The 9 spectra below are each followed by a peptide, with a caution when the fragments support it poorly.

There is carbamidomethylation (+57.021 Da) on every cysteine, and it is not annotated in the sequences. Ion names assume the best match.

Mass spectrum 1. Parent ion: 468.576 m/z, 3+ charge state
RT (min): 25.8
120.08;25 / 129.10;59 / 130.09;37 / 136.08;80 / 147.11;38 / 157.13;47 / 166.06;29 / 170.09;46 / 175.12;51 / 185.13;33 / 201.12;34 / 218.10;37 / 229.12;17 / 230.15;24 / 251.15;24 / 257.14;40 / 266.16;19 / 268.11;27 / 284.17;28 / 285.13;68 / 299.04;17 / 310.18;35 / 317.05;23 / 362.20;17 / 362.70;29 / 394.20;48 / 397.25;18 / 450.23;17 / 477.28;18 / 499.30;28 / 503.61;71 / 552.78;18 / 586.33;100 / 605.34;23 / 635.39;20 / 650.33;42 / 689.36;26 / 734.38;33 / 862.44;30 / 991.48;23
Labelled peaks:
175.12 y1
477.28 y4
605.34 y5
734.38 y6
862.44 y7
991.48 y8
552.78 y9^2
185.13 b2
157.13 a2
Candidate peptides:
* LADLEQEQSSKR	near certain, 99%
Elemental formula: C57H98N18O23 | Calculated monoisotopic mass: 1402.7052 Da | Backbone bonds with an ion: 8 of 11

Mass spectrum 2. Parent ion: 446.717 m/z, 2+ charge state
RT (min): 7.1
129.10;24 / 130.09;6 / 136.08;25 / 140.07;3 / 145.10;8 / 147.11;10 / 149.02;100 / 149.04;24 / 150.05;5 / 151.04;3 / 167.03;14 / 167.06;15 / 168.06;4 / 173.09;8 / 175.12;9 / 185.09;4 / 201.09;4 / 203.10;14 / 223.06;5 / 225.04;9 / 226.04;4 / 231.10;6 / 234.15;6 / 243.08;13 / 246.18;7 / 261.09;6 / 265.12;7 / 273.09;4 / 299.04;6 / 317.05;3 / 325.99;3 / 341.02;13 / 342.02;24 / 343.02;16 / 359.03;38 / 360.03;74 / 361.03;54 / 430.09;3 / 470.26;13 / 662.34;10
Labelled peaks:
147.11 y1
246.18 y2
662.34 y6
231.10 b2
129.10 y1-H2O
130.09 y1-NH3
203.10 a2
Candidate peptides:
* TEGETEVK	very likely, 90%
Elemental formula: C36H61N9O17 | Calculated monoisotopic mass: 891.4185 Da | Backbone bonds with an ion: 3 of 7

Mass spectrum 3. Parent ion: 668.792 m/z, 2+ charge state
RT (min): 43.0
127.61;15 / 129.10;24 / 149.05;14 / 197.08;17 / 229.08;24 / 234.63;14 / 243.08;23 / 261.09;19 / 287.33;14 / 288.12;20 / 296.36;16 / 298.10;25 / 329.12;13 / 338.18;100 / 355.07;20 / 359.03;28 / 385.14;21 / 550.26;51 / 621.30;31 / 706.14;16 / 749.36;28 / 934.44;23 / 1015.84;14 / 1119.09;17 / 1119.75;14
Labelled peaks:
338.18 y2
550.26 y4
621.30 y5
749.36 y6
934.44 y8
229.08 b2
298.10 b3-H2O
385.14 b4-H2O
288.12 a3
Candidate peptides:
* (ac)-ADSSGQQAPDYR	near certain, 99%
Elemental formula: C54H81N17O23 | Calculated monoisotopic mass: 1335.5691 Da | Backbone bonds with an ion: 6 of 11

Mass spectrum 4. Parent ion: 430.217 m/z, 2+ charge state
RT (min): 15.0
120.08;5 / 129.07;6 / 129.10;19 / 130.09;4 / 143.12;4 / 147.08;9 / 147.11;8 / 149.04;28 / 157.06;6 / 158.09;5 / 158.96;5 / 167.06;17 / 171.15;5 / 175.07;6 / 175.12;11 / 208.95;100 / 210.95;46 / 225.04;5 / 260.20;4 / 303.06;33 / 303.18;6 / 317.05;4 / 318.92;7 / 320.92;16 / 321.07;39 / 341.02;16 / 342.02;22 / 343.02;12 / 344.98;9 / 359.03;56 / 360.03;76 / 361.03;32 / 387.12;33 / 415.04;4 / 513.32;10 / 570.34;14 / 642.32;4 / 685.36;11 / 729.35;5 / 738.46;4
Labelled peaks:
175.12 y1
303.18 y2
513.32 y4
570.34 y5
685.36 y6
175.07 b2
158.09 y1-NH3
157.06 b2-H2O
147.08 a2
Candidate peptides:
* SSDGPIQR	very likely, 90%
Elemental formula: C34H58N12O14 | Calculated monoisotopic mass: 858.4195 Da | Backbone bonds with an ion: 5 of 7

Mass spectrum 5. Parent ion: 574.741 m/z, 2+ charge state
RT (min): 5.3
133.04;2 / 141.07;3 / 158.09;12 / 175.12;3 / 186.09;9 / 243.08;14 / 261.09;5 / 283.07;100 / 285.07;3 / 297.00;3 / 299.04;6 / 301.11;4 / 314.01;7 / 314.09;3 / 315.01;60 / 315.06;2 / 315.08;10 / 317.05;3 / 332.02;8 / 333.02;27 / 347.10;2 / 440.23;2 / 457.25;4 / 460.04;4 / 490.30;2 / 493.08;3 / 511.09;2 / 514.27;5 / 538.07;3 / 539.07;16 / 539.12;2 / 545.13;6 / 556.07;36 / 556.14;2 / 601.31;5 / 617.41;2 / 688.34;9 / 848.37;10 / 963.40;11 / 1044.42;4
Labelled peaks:
175.12 y1
457.25 y4
514.27 y5
601.31 y6
688.34 y7
848.37 y8
963.40 y9
186.09 b2
301.11 b3
440.23 y4-NH3
158.09 a2
133.04 C(cam) immonium
Candidate peptides:
* NADCSSGPGQR	near certain, 99%
Elemental formula: C42H69N17O19S | Calculated monoisotopic mass: 1147.4676 Da | Backbone bonds with an ion: 7 of 10

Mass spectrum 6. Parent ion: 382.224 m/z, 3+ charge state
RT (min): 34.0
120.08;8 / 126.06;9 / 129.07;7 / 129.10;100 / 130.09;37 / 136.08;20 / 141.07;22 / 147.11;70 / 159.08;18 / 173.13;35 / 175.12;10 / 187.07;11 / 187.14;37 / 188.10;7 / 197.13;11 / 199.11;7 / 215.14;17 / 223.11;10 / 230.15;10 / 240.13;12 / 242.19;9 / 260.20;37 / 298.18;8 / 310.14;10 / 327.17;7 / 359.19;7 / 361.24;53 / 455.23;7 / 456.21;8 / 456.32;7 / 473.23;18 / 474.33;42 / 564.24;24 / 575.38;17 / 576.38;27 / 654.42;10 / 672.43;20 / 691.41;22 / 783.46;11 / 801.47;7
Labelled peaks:
147.11 y1
260.20 y2
361.24 y3
474.33 y4
575.38 y5
672.43 y6
801.47 y7
473.23 b4
129.10 y1-H2O
130.09 y1-NH3
242.19 y2-H2O
456.32 y4-H2O
654.42 y6-H2O
783.46 y7-H2O
327.17 b3-NH3
455.23 b4-H2O
456.21 b4-NH3
188.10 a2
187.14 int TL-CO
197.13 int TL-H2O
199.11 int PT
215.14 int TL
230.15 int TK
359.19 int TKE
Candidate peptides:
* NTKEPTLTLK	near certain, 99%
Elemental formula: C50H89N13O17 | Calculated monoisotopic mass: 1143.6499 Da | Backbone bonds with an ion: 7 of 9

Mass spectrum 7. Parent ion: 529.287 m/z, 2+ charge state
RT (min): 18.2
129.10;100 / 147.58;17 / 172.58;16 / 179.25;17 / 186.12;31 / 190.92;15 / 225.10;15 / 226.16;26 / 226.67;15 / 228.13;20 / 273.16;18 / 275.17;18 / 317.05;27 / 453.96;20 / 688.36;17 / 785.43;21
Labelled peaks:
688.36 y6
785.43 y7
186.12 b2
273.16 b3
129.10 y1-H2O
Candidate peptides:
* GKSPPPEFAK	very likely, 90%
Elemental formula: C49H76N12O14 | Calculated monoisotopic mass: 1056.5604 Da | Backbone bonds with an ion: 3 of 9

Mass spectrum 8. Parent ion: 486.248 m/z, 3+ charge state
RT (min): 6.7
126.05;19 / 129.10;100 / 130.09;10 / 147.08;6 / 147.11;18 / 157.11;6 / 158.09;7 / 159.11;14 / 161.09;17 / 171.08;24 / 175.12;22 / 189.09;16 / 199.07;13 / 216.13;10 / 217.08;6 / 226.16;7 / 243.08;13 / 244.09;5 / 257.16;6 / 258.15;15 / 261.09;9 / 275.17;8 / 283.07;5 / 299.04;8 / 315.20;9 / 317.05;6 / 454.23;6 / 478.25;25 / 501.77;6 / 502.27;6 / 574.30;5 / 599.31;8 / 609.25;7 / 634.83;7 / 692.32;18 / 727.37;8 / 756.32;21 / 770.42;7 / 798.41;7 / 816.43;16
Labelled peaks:
147.11 y1
315.20 y3
634.83 y12^2
189.09 b2
129.10 y1-H2O
130.09 y1-NH3
171.08 b2-H2O
161.09 a2
Candidate peptides:
* TSSSSSFSDKKPAK	toss-up, 60%
* anything else	toss-up, 40%

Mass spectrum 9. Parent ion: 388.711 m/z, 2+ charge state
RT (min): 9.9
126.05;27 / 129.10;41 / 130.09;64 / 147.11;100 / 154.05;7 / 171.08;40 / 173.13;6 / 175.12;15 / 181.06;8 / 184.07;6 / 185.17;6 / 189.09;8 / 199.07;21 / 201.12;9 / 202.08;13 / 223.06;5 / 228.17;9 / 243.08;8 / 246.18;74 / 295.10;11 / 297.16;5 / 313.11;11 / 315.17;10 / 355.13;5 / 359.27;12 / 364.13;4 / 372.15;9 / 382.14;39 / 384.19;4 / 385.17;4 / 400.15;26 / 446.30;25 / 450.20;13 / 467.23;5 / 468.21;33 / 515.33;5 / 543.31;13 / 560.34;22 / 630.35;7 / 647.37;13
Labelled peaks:
147.11 y1
246.18 y2
359.27 y3
446.30 y4
560.34 y5
647.37 y6
129.10 y1-H2O
130.09 y1-NH3
228.17 y2-H2O
543.31 y5-NH3
630.35 y6-NH3
199.07 b2-H2O
313.11 b3-H2O
400.15 b4-H2O
189.09 a2
173.13 int SI-CO
184.07 int SN-H2O
201.12 int SI
202.08 int SN
297.16 int NSI-H2O
315.17 int NSI
Candidate peptides:
* ESNSIVK	near certain, 99%
Elemental formula: C32H57N9O13 | Calculated monoisotopic mass: 775.4076 Da | Backbone bonds with an ion: 6 of 6

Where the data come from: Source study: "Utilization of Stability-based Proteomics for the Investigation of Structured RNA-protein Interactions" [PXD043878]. The sample material stems from Homo sapiens. Sample details: strain: LNCaP; material: nuclear lysate. Protein cleavage by trypsin. Instrument: Orbitrap Exploris 480, HCD.